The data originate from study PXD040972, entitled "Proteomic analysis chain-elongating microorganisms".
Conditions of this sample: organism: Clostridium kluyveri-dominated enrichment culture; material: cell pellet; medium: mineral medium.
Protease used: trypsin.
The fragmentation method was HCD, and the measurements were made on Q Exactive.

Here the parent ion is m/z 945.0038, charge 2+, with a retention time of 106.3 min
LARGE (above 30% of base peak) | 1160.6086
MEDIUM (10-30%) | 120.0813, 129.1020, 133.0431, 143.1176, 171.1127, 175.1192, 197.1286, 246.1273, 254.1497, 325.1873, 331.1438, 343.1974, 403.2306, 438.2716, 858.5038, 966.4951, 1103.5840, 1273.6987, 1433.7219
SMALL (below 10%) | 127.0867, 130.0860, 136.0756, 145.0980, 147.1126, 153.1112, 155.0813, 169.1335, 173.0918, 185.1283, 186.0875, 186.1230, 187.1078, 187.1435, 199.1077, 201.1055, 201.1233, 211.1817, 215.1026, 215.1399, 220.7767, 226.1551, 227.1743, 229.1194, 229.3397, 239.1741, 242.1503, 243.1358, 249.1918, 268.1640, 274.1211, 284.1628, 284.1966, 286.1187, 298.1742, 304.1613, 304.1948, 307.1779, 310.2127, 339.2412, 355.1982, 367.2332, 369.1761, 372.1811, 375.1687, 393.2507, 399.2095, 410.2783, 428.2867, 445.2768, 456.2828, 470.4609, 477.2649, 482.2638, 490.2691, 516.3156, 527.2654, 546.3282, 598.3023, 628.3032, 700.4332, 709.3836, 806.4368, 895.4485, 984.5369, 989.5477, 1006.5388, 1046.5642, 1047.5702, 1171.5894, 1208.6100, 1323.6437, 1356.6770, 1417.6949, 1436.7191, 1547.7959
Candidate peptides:
  GLATLC[Carbamidomethyl]IGGGMGTALIVER 99%
Mods: carbamidomethylation on C6 | Elemental formula: C80H141N23O25S2 | Theoretical neutral mass: 1887.9910 Da | Intensity explained: 61% | Bonds covered: 15 of 18 | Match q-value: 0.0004
Fragment annotation: C(cam) immonium (133.0431), a2 (143.1176), int(AT-28) (145.0980), int(AT-18) (155.0813), b2 (171.1127), int(AT) (173.0918), y1 (175.1192), int(LA) (185.1283), int(TL-28) (187.1435), int(TL-18) (197.1286), int(VE-28) (201.1233), int(TL) (215.1399), int(LI) (227.1743), int(VE) (229.1194), b3 (242.1503), int(LC[Carbamidomethyl]-28) (246.1273), int(LC[Carbamidomethyl]) (274.1211), y2 (304.1613), b4-18 (325.1873), int(C[Carbamidomethyl]IG) (331.1438), b4 (343.1974), int(TLC[Carbamidomethyl]) (375.1687), y3 (403.2306), a5 (428.2867), b5-18 (438.2716), b5 (456.2828), y4 (516.3156), b6-18 (598.3023), y6 (700.4332), y8 (858.5038), y9 (989.5477), y10 (1046.5642), y10+i (1047.5702), y11 (1103.5840), y12 (1160.6086), y13 (1273.6987), y14 (1433.7219)